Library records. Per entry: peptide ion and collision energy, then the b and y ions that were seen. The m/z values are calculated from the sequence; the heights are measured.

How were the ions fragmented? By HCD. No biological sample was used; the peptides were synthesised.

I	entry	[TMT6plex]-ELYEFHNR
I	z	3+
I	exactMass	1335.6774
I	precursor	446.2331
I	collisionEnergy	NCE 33
175.119 | 0.16 y1,
213.614 | 0.48 y3 2+,
287.148 | 0.31 y4 2+,
289.162 | 0.39 y2,
351.670 | 0.03 y5 2+,
359.213 | 0.47 b1,
426.221 | 0.74 y3,
433.201 | 0.03 y6 2+,
472.297 | 1.00 b2,
489.743 | 0.01 y7 2+,
524.769 | 0.02 b6 2+,
573.289 | 0.49 y4,
635.360 | 0.51 b3,
702.332 | 0.21 y5,
764.403 | 0.44 b4,
865.395 | 0.04 y6,
911.471 | 0.07 b5,
978.479 | 0.01 y7
//

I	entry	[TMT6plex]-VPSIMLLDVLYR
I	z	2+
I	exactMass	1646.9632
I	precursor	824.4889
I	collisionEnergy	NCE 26
175.119 | 0.05 y1,
329.239 | 1.00 b1,
451.266 | 0.01 y3,
513.323 | 0.01 b3,
550.335 | 0.30 y4,
626.407 | 0.03 b4,
660.373 | 0.05 y11 2+,
665.362 | 0.02 y5,
757.448 | 0.02 b5,
778.446 | 0.02 y6,
891.530 | 0.02 y7,
983.616 | 0.02 b7,
1022.570 | 0.03 y8,
1098.643 | 0.23 b8,
1135.654 | 0.02 y9,
1197.711 | 0.02 b9,
1222.686 | 0.02 y10,
1319.739 | 0.99 y11,
1473.859 | 0.02 b11
//

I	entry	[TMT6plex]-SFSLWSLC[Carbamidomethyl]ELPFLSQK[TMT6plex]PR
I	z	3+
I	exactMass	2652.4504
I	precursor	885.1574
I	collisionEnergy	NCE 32
272.172 | 0.12 y2,
551.303 | 0.12 b3,
601.366 | 1.00 y8 2+,
657.908 | 0.38 y9 2+,
664.387 | 0.38 b4,
844.520 | 0.25 y5,
850.466 | 0.38 b5,
902.503 | 0.12 y13 2+,
937.498 | 0.38 b6,
957.604 | 0.12 y6,
1050.582 | 0.25 b7,
1201.725 | 0.88 y8,
1339.655 | 0.25 b9
//

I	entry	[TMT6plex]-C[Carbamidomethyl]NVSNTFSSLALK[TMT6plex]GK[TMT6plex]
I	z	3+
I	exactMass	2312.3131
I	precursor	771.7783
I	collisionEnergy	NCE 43
376.276 | 0.55 y1,
390.201 | 0.63 b1,
395.781 | 0.18 y3 2+,
433.297 | 0.80 y2,
452.323 | 0.12 y4 2+,
487.842 | 0.11 y5 2+,
504.244 | 1.00 b2,
587.900 | 0.06 y7 2+,
603.312 | 0.48 b3,
631.416 | 0.07 y8 2+,
690.344 | 0.33 b4,
704.950 | 0.06 y9 2+,
790.555 | 0.29 y3,
804.387 | 0.36 b5,
903.639 | 0.14 y4,
905.435 | 0.22 b6,
974.676 | 0.17 y5,
1052.503 | 0.05 b7,
1139.535 | 0.05 b8,
1174.792 | 0.07 y7,
1226.567 | 0.05 b9,
1261.824 | 0.08 y8,
1339.651 | 0.04 b10,
1410.688 | 0.05 b11
//

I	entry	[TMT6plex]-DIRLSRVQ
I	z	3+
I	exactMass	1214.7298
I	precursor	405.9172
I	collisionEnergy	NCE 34
147.076 | 0.02 y1,
307.695 | 0.03 b3 2+,
345.197 | 0.63 b1,
379.735 | 0.02 y6 2+,
402.246 | 0.01 y3,
407.753 | 0.01 b5 2+,
436.277 | 1.00 y7 2+,
458.281 | 0.03 b2,
489.278 | 0.05 y4,
602.362 | 0.09 y5
//

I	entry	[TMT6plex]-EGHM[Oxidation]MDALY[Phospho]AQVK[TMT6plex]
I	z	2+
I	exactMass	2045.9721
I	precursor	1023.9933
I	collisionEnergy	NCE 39
359.213 | 0.34 b1,
376.276 | 1.00 y1,
416.234 | 0.32 b2,
473.702 | 0.04 b6 2+,
475.344 | 0.41 y2,
509.220 | 0.05 b7 2+,
553.293 | 0.53 b3,
603.403 | 0.24 y3,
674.440 | 0.30 y4,
687.277 | 0.05 b9 2+,
700.329 | 0.07 b4,
917.469 | 0.17 y5,
946.396 | 0.08 b6,
1017.433 | 0.07 b7,
1030.554 | 0.06 y6,
1101.591 | 0.23 y7,
1130.517 | 0.04 b8,
1216.618 | 0.05 y8,
1347.658 | 0.05 y9
//

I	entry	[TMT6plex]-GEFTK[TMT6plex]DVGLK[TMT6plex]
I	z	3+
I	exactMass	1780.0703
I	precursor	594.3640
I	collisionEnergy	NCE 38
287.192 | 0.07 b1,
376.276 | 0.31 y1,
416.234 | 0.21 b2,
489.360 | 0.06 y2,
511.308 | 0.09 b5 2+,
546.381 | 0.32 y3,
559.371 | 0.07 y6 2+,
563.303 | 0.07 b3,
568.821 | 1.00 b6 2+,
609.895 | 0.10 y7 2+,
618.355 | 0.12 b7 2+,
645.450 | 0.41 y4,
646.866 | 0.16 b8 2+,
664.350 | 0.05 b4,
683.429 | 0.12 y8 2+,
703.408 | 0.11 b9 2+,
747.950 | 0.04 y9 2+,
760.477 | 0.10 y5,
1136.635 | 0.04 b6
//

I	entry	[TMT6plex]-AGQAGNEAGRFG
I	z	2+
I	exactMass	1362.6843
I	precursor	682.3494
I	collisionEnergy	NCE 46
223.108 | 0.38 y2,
301.207 | 0.51 b1,
358.229 | 0.44 b2,
379.209 | 0.08 y3,
436.230 | 0.14 y4,
486.287 | 1.00 b3,
507.267 | 0.55 y5,
557.324 | 0.42 b4,
614.346 | 0.42 b5,
636.310 | 0.07 y6,
728.389 | 0.46 b6,
750.353 | 0.05 y7,
807.374 | 0.10 y8,
857.431 | 0.22 b7,
878.411 | 0.12 y9,
928.469 | 0.05 b8,
985.490 | 0.08 b9,
1006.470 | 0.03 y10,
1063.492 | 0.11 y11
//

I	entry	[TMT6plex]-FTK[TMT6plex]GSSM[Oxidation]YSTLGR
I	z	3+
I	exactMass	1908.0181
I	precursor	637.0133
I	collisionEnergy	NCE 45
175.119 | 1.00 y1,
232.140 | 0.24 y2,
345.224 | 0.50 y3,
377.239 | 0.51 b1,
418.276 | 0.13 b3 2+,
446.272 | 0.29 y4,
446.786 | 0.16 b4 2+,
478.286 | 0.25 b2,
490.302 | 0.24 b5 2+,
533.304 | 0.25 y5,
533.818 | 0.70 b6 2+,
607.336 | 0.08 b7 2+,
696.367 | 0.30 y6,
1066.630 | 0.03 b6,
1213.665 | 0.04 b7,
1532.794 | 0.25 y12
//

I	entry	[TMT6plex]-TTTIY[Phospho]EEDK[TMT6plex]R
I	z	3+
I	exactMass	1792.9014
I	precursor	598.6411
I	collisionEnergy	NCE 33
175.119 | 0.10 y1,
266.692 | 1.00 y2 2+,
324.206 | 0.12 y3 2+,
331.218 | 0.04 b1,
388.727 | 0.11 y4 2+,
432.266 | 0.03 b2,
453.248 | 0.02 y5 2+,
532.377 | 0.03 y2,
533.313 | 0.05 b3,
574.763 | 0.02 y6 2+,
646.397 | 0.09 b4,
647.404 | 0.03 y3,
681.829 | 0.02 y8 2+,
732.353 | 0.05 y9 2+,
810.402 | 0.08 b9 2+,
889.427 | 0.02 b5,
1018.470 | 0.02 b6,
1147.512 | 0.02 b7,
1148.519 | 0.01 y6,
1262.539 | 0.11 b8
//

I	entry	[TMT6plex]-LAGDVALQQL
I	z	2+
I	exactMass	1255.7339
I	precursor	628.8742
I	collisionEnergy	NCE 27
132.102 | 0.03 y1,
260.160 | 0.30 y2,
343.254 | 0.02 b1,
388.219 | 0.10 y3,
414.291 | 0.01 b2,
501.303 | 0.03 y4,
572.340 | 0.02 y5,
586.340 | 0.12 b4,
685.408 | 0.24 b5,
756.445 | 1.00 b6,
869.529 | 0.66 b7,
997.588 | 0.46 b8
//

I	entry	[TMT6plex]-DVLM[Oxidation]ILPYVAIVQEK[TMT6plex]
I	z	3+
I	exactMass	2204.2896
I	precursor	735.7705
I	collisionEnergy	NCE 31
366.726 | 0.04 y4 2+,
376.276 | 0.28 y1,
505.318 | 0.29 y2,
557.350 | 0.05 b3,
633.377 | 0.61 y3,
704.385 | 0.31 b4,
732.445 | 0.55 y4,
817.469 | 0.39 b5,
845.529 | 0.23 y5,
916.567 | 0.23 y6,
930.553 | 1.00 b6,
1015.635 | 0.05 y7,
1190.669 | 0.04 b8,
1275.751 | 0.28 y9,
1360.775 | 0.05 b10
//